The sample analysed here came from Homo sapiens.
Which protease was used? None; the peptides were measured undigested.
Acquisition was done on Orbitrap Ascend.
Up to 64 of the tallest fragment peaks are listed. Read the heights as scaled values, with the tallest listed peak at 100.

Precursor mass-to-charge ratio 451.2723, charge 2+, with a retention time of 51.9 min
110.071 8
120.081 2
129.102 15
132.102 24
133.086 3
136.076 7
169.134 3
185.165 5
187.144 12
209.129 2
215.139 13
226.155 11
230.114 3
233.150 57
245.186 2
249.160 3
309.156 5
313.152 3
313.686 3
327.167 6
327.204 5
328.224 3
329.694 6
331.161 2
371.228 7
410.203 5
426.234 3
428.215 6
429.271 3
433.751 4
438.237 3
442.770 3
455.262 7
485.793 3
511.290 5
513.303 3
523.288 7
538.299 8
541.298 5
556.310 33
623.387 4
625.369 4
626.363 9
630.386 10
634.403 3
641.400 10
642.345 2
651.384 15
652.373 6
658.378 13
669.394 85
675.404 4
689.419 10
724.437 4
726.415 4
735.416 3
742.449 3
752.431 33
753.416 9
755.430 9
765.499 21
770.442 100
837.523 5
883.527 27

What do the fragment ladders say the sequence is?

Since the precursor at m/z 451.2723 has charge 2+, its neutral mass is 900.530 Da.

Start at 1.007 (a proton) and follow the b series from the N-terminus:
b2 226.155: +225.148 = possibly K + P (order not shown)
b3 327.204: +101.049 = T
b4 455.262: +128.058 = Q
b5 556.310: +101.048 = T
b6 669.394: +113.084 = L/I
b7 770.442: +101.048 = T
MH+ minus water minus the last b ion: 113.08 = L/I

Combined: [225.148]TQTLTL. These steps give only the mass of each gap. I and L are not distinguished.

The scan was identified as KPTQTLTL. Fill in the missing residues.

- KP: calculated 225.148, observed 225.148
Whole peptide: calculated 900.528 Da, measured 900.530.

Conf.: almost certain, 99%
Fragment assignments: y1 = 132.10; y2 = 233.15; b2 = 226.16; b3 = 327.20; b4 = 455.26; b5 = 556.31; b6 = 669.39; b7 = 770.44; y2-H2O = 215.14; y3-H2O = 328.22; y4-H2O = 429.27; y6-H2O = 658.38; y7-H2O = 755.43; b2-NH3 = 209.13; b4-NH3 = 438.24; b5-H2O = 538.30; b6-H2O = 651.38; b6-NH3 = 652.37; b7-H2O = 752.43; b7-NH3 = 753.42; a6 = 641.40; a7 = 742.45; internal TQ = 230.11; internal PTQ-H2O = 309.16; internal TQT-H2O = 313.15; internal PTQ = 327.17; internal TQT = 331.16; internal PTQT = 428.22; internal PTQTL = 541.30; internal PTQTLT = 642.35